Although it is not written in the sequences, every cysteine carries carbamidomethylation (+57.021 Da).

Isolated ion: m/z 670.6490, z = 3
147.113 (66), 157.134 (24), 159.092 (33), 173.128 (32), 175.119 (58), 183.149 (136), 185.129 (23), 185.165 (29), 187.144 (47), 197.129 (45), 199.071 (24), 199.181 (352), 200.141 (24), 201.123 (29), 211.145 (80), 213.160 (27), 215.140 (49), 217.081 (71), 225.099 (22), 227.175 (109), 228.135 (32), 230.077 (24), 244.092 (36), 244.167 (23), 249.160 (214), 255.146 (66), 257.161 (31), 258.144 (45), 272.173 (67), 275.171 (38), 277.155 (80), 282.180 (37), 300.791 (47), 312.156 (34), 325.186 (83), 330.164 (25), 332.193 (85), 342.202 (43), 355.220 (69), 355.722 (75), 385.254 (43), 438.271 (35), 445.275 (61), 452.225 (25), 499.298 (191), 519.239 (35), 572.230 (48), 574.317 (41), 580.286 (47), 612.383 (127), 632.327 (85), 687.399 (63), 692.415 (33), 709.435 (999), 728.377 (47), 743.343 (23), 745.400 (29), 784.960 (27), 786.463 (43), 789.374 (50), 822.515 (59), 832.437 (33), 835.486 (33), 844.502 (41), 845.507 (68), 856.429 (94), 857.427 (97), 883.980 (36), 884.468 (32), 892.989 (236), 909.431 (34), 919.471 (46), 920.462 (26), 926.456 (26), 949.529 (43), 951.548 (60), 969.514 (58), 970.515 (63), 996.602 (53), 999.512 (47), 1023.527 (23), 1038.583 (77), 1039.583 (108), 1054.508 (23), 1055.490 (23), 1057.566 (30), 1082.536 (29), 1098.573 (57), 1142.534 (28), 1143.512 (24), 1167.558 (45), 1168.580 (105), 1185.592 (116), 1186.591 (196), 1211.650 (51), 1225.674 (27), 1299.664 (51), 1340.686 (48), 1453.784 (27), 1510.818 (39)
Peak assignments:
- 147.113: y1
- 275.171: y2
- 519.239: y4
- 632.327: y5
- 832.437: y7
- 919.471: y8
- 1082.536: y9
- 230.077: b2
- 572.230: b5
- 257.161: y2-H2O
- 258.144: y2-NH3
- 728.377: y6-NH3
Ranked matches: {"DNENVINEYSSILEDQK": "90%"}
Formula: C84H132N22O35 | Calculated monoisotopic mass: 2008.9225 Da | Precursor mass error: +1.3 ppm | Matched intensity: 8% | Bond coverage: 9 of 16 | Source protein: Fibrinogen beta chain (Fgb, P14480) | Location: 152-168 | Taxon: Rattus norvegicus | Stretches of unproven order: D1-N2, E3-V5, I6-E8, S11-I12, E14-D15
Probable second peptide in the scan: LYLSHNQLSEIPLNLPR (3+), giving y1 175.119, y2 272.173, b2 277.155, y3 385.254, y4 499.298, y5 612.383, y6 709.435, y7 822.515, b7 856.429, b8 969.514, b10 1185.592

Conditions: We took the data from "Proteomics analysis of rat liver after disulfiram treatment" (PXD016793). Organism of origin: Rattus norvegicus. Sample conditions: strain: Sprague-Dawley; material: liver; treatment: disulfiram; dose: 100 mg/kg body weight; medium: standard diet; time: 12 weeks. The digestion used trypsin. Mass spectrometer: Q Exactive. Fragmentation method: HCD.